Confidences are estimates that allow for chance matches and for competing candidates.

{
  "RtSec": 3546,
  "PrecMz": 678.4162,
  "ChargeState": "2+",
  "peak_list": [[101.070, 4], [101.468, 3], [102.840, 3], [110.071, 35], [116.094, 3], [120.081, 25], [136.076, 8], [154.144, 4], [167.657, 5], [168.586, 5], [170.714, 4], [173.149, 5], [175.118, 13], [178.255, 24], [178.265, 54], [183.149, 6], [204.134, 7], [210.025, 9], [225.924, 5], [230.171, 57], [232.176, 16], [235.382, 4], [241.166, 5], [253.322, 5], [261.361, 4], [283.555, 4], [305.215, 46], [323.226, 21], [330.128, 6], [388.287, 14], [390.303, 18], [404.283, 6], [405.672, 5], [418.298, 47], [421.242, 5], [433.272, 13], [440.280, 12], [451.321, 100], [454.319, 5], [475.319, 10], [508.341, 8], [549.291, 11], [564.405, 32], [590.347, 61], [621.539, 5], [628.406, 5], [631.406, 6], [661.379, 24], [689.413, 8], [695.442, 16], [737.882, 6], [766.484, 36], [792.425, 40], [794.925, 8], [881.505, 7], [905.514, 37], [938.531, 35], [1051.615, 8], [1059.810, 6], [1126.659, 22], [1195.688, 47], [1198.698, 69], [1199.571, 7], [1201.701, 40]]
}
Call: [+304.2071]-LGDAMLK[+304.2071] - secure, 99%
Mods: a TMTpro tag on the N-terminus and a TMTpro tag on K7; Calculated mass: 1354.8140 Da; Precursor mass error: +2.9 ppm; Bond coverage: 6 of 6; Protein match: F-box only protein 40 (Fbxo40, P62932); Location: 364-370; Taxon: Mus musculus; Stretches of unproven order: none
Assigned peaks:
  451.32 y1
  590.35 b3
  418.30 b1
  305.22 whole tag
  792.43 b5
  905.51 b6
  766.48 y4
  938.53 y6
  564.41 y2
  661.38 b4
  390.30 a1
  695.44 y3
  475.32 b2
  881.51 y5

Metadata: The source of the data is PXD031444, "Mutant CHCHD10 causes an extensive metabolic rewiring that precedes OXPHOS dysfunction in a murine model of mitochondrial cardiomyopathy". The sample analysed here came from Mus musculus. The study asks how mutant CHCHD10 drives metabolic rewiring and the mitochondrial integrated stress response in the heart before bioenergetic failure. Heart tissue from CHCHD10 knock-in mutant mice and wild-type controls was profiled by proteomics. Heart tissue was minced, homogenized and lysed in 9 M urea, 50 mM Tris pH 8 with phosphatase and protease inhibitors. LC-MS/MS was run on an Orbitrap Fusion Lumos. Conditions of this sample: material: heart. The digestion used trypsin. MS2 spectra: HCD, acquired on Orbitrap Fusion Lumos.